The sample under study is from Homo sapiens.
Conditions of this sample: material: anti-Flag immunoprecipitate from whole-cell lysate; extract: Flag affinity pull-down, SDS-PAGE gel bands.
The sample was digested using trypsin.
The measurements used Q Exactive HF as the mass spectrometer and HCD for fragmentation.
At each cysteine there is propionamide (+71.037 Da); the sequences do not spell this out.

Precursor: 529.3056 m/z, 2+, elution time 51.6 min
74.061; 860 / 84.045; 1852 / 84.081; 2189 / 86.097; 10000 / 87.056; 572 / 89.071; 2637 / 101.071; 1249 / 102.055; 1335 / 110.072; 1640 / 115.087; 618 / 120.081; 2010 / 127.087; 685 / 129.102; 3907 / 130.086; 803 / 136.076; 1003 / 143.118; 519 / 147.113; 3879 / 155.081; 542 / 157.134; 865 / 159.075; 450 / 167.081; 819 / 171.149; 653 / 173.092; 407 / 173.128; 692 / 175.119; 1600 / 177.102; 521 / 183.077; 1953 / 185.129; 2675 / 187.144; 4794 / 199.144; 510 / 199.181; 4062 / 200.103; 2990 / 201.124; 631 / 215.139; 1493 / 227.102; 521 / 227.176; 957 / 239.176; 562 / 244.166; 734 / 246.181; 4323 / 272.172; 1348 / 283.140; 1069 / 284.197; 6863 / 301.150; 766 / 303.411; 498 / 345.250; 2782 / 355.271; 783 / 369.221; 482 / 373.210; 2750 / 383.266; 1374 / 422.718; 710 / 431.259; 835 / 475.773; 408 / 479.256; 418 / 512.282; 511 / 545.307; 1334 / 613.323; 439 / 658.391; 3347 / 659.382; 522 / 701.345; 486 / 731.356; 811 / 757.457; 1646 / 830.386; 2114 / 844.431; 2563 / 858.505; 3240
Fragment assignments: 147.113: y1+ +K; 431.259: y4+ +GNL; 545.307: y5+ +N; 658.391: y6+ +L; 757.457: y7+ +V; 858.505: y8+ +T; 200.103: b2+ +AQ; 301.150: b3+ +T; 129.102: y1-H2O+; 130.086: y1-NH3+; 183.077: b2-NH3+; 283.140: b3-H2O+; 74.061: imm. T; 84.045: imm. Q-NH3; 84.081: imm. K-NH3; 86.097: imm. L/I; 87.056: imm. N; 101.071: imm. Q
Sequence: AQTVLNGNLK, 0.99
Chemical formula: C45H80N14O15
Explained intensity: 40%
Backbone bonds with an ion: 6 of 9
Species: Homo sapiens
Precursor neutral mass: 1056.597 Da